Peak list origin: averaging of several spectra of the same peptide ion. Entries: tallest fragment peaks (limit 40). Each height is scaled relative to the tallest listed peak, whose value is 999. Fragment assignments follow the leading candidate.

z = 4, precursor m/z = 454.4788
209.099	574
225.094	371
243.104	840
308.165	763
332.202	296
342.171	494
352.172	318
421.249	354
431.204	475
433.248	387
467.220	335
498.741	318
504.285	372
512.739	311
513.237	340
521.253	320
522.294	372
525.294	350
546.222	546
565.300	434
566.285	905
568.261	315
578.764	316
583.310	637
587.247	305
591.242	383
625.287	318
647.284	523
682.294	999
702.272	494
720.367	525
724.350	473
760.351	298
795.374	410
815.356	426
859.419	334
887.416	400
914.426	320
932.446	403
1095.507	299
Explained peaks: 243.104: y2 +SH; 342.171: y3 +V; 583.310: y5 +QL; 720.367: y6 +H; 521.253: y9²⁺ +TGY; 578.764: y10²⁺ +D; 647.284: y11²⁺ +H; 209.099: b2 +AH; 308.165: b3 +V; 421.249: b4 +L; 522.294: b5 +T; 932.446: b9; 1095.507: b10 +Y; 225.094: y2-H2O; 565.300: y5-H2O; 566.285: y5-NH3; 352.172: y6-NH3²⁺; 512.739: y9-NH3²⁺; 795.374: y14-NH3²⁺; 504.285: b5-H2O; 914.426: b9-H2O; 467.220: internal LTHD; 513.237: y9-NH3²⁺ 13C
Suggested sequence: AHVLTHDTGYHQLVSH
Match probability: 99%
Modified residues: none
Formula: C80H119N25O24
Monoisotopic mass: 1813.8860 Da
Share of listed intensity explained: 60%
Cleavages seen: 11 of 15

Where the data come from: Organism(s): Zea mays. The data were collected using CID fragmentation.